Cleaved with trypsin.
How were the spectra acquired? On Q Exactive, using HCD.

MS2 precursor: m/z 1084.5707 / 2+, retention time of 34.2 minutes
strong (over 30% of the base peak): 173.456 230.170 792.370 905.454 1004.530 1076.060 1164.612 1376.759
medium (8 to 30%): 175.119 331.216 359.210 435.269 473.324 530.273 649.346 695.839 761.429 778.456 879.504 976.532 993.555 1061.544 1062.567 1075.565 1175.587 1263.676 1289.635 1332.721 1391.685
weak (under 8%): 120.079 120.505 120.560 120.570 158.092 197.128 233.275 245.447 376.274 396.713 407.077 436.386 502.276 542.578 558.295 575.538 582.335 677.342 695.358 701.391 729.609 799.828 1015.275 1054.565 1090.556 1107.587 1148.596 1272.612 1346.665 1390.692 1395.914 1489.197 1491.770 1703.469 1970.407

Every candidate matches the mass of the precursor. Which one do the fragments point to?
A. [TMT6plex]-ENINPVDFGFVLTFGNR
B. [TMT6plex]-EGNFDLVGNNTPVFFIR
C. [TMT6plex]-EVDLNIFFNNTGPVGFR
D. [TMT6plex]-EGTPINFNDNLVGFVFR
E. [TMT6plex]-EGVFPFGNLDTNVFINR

B, which is [TMT6plex]-EGNFDLVGNNTPVFFIR. How many b and y ions does each candidate match? 3 for A, 21 for B, 3 for C, 3 for D and 3 for E.

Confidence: very high
Fragment matches:
ion	m/z
imm. F	120.08
y(1)-NH3	158.09
y(1)	175.12
internal PV	197.13
whole tag	230.17
a(1)	331.22
b(1)	359.21
y(3)	435.27
a(3)	502.28
b(3)	530.27
y(4)	582.34
a(4)	649.35
b(4)	677.34
y(6)-NH3	761.43
y(6)	778.46
b(5)	792.37
y(7)	879.50
b(6)	905.45
y(8)-NH3	976.53
y(8)	993.56
b(7)	1004.53
b(8)	1061.54
p-H2O^2+	1075.57
p-NH3^2+	1076.06
y(9)-NH3	1090.56
y(9)	1107.59
y(10)	1164.61
b(9)	1175.59
y(11)	1263.68
b(10)-NH3	1272.61
b(10)	1289.64
y(12)	1376.76
b(11)	1390.69
b(11) isotope	1391.69
y(13)	1491.77